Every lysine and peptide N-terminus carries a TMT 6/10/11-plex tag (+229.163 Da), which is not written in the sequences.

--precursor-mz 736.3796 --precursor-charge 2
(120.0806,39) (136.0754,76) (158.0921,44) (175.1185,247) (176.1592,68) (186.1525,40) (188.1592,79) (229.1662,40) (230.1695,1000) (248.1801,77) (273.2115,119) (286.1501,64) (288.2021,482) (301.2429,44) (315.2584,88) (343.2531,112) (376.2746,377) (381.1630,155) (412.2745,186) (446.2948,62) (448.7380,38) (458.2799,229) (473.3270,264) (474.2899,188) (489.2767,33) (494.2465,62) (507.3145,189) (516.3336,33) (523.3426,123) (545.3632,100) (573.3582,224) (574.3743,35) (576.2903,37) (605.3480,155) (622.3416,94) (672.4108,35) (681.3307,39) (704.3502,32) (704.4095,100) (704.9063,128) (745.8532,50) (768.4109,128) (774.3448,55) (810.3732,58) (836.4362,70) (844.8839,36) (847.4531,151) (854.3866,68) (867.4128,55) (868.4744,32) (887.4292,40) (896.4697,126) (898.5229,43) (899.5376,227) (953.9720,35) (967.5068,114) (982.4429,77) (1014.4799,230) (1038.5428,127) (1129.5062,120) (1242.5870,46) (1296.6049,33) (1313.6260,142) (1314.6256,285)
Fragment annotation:
mz,ion
175.1185,y1 +R
576.2903,y5
704.3502,y6 +Q
867.4128,y7 +Y
1014.4799,y8 +F
1129.5062,y9 +D
343.2531,b1 +L
458.2799,b2 +D
605.3480,b3 +F
768.4109,b4 +Y
896.4697,b5 +Q
967.5068,b6 +A
1038.5428,b7 +A
158.0921,y1-NH3
286.1501,y2-NH3
315.2584,a1
868.4744,a5
120.0806,imm F
136.0754,imm Y
230.1695,intact tag
First choice: LDFYQAAMQR
Posterior probability: 99%
Modifications: only the fixed ones | Intensity explained: 39% | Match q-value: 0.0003 | Protein match: LD45607p (CG31879, Q7KTG0) | Taxon: Drosophila melanogaster | Measured neutral mass: 1470.745 Da | Order not fixed by the main ion series: M8-Q9
Probably mixed in: PFVPVETPK/2 at m/z 736.45, with y1 376.2746, y2 473.3270, b2 474.2899, b3 573.3582, y3 574.3743, b6 898.5229, y6 899.5376

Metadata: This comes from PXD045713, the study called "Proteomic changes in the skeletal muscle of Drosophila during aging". The biological material was derived from Drosophila melanogaster. The sample: run type: fraction series; strain: w1118; material: thorax (skeletal muscle), male; mixed conditions: age 1 week and 8 weeks; fraction: 4. Enzyme used for proteolysis: trypsin. MS2 spectra: HCD, acquired on Orbitrap Fusion.